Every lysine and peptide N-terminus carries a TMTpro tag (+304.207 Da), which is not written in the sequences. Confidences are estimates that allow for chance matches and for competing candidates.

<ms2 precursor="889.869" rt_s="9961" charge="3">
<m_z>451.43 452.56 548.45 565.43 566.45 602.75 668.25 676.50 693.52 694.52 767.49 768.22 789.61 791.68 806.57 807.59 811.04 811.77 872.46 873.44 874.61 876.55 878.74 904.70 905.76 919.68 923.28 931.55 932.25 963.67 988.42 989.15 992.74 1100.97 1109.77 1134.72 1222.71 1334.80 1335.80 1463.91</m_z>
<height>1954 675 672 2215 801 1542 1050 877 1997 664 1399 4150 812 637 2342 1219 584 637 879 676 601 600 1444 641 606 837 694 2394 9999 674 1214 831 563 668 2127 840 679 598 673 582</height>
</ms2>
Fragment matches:
b14(2+)	931.55
y4	806.57
y2	565.43
y3	693.52
y1	451.43
b11(2+)	767.49
y4 isotope	807.59
b15(2+)	988.42
b9(2+)	668.25
y3-17	676.50
y7	1134.72
y5	919.68
y4-17	789.61
y2 isotope	566.45
y1 isotope	452.56
a6	963.67
y2-17	548.45
y3 isotope	694.52
b5	904.70
b4	791.68
b9	1334.80
b12(2+)	811.04
Peptide: LLLFLSTELQASQILQNK
Reliability: very strong
PTMs: only the fixed ones
Molecular formula: C110[13C]14H209N25[15N]4O34
Calculated monoisotopic mass: 2666.5868 Da
Explained intensity: 47%
Bond coverage: 10 of 17
Source protein: Protein FAM98B (FAM98B, Q52LJ0)
Protein positions: 116-133
Species: Homo sapiens
Order not shown by the fragments: L1-F4, S6-L9, Q10-A11

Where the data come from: The sample originates from Homo sapiens. Sample conditions: strain: HEK293T; material: cultured cells; extract: AHA-labelled newly synthesized proteins, streptavidin enrichment. Protein cleavage by trypsin. The instrument was Orbitrap Fusion Lumos, and the fragmentation method was CID. Fragment m/z values are accurate only to about 0.5.